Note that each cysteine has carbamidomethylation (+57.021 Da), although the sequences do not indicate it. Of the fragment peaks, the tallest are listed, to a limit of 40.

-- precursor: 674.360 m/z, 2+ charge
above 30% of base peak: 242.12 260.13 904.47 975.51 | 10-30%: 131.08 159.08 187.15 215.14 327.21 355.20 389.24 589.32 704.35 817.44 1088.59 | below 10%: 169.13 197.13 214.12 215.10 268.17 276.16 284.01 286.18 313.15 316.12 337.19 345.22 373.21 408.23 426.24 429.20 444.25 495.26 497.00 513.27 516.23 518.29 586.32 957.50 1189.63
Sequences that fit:
1. SATLASIDAELQ(deam)K (confidence 0.99)
Mods: deamidation on Q12 | Molecular formula: C57H98N14O23 | Backbone bonds with an ion: 10 of 12 | Taxon: Homo sapiens | Observed mass: 1346.705 Da
Assignments:
131.08 → a2
159.08 → b2
187.15 → TL-28 internal
197.13 → TL-18 internal
215.14 → TL internal
242.12 → b3-18
260.13 → b3
268.17 → ATL-18 internal
276.16 → y2
286.18 → ATL internal
316.12 → DAE internal
345.22 → a4
355.20 → b4-18
373.21 → b4
389.24 → y3
426.24 → b5-18
429.20 → IDAE internal
444.25 → b5
513.27 → b6-18
518.29 → y4
586.32 → y11-18^2
589.32 → y5
704.35 → y6
817.44 → y7
904.47 → y8
957.50 → y9-18
975.51 → y9
1088.59 → y10
1189.63 → y11

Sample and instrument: The analysed material came from Homo sapiens. The digesting enzyme was trypsin. Fragmented using HCD.